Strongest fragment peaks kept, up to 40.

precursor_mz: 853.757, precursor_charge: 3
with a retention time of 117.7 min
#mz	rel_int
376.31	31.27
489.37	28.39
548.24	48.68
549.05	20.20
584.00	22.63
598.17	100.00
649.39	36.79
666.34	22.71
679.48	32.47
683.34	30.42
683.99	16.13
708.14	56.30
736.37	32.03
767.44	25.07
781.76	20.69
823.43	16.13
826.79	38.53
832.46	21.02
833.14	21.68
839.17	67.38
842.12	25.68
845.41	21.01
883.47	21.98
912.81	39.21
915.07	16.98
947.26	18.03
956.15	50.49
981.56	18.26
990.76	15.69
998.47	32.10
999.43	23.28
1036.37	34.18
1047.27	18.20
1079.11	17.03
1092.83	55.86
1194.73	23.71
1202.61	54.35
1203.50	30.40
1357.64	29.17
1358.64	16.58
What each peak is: 376.31 y1 +K[TMT6plex], 489.37 y2 +I, 649.39 y3 +C[Carbamidomethyl], 736.37 y4 +S, 883.47 y5 +M[Oxidation], 998.47 y6 +D, 1202.61 y8 +GF, 683.34 y9++ +Y, 666.34 b3 +[TMT6plex]-IHW, 981.56 b5 +WE, 548.24 b6++ +N, 1194.73 b7 +V, 1357.64 b8 +Y, 679.48 b8++, 708.14 b9++ +G, 839.17 b11++ +FD, 912.81 b12++ +M[Oxidation], 956.15 b13++ +S, 1036.37 b14++ +C[Carbamidomethyl], 1092.83 b15++ +I, 845.41 y12-H2O++, 999.43 y6 isotope, 1203.50 y8 isotope, 1358.64 b8 isotope
Peptide call: [TMT6plex]-IHWWENVYGFDM[Oxidation]SC[Carbamidomethyl]IK[TMT6plex]
ID confidence: secure, 99%
Mods: a TMT 6/10/11-plex tag on the N-terminus, oxidation on M12, carbamidomethylation on C14 and a TMT 6/10/11-plex tag on K16
Matched intensity: 67%
Backbone bonds with an ion: 12 of 15
Protein: Protein arginine N-methyltransferase 1 (PRMT1, Q99873)
Position in protein: 213-228
Observed mass: 2558.249 Da
Order not shown by the fragments: I1-W3, W4-E5

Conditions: Biological source: Homo sapiens. Conditions of this sample: fraction: 2. Protein digestion was performed with trypsin. Spectra were acquired by CID fragmentation; the instrument was Orbitrap Fusion Lumos. Fragment m/z values are accurate only to about 0.5.